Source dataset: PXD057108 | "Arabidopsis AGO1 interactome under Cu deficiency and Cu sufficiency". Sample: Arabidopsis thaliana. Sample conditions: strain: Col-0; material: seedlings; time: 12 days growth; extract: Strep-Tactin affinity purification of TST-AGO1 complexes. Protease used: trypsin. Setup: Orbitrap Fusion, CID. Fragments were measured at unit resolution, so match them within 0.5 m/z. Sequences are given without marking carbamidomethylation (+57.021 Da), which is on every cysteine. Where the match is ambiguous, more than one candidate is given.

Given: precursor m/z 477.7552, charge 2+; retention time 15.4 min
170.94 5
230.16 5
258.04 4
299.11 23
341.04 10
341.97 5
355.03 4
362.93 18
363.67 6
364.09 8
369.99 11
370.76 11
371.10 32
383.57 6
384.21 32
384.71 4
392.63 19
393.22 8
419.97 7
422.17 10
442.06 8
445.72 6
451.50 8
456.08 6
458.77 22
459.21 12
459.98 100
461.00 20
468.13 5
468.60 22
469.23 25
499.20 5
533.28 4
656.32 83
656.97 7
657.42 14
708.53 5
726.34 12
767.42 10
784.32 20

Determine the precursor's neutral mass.
A neutral mass of 953.496 Da follows from (m/z − 1.00728) × 2.

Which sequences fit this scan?
AVQPHSSTK [0.99]

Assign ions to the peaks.
170.94 b2; 230.16 y2-H2O; 299.11 b3; 392.63 y7++; 422.17 y4; 468.60 parent-H2O++; 533.28 b5; 656.32 y6; 784.32 y7

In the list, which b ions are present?
b2, b3 and b5.

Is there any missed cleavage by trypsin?
The peptide contains none.

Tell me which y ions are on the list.
y4, y6 and y7.

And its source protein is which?
ATP-dependent Clp protease proteolytic subunit-related protein 1, chloroplastic (CLPR1, Q9XJ35), residues 274 to 282 (other genes whose proteins hold it: 1).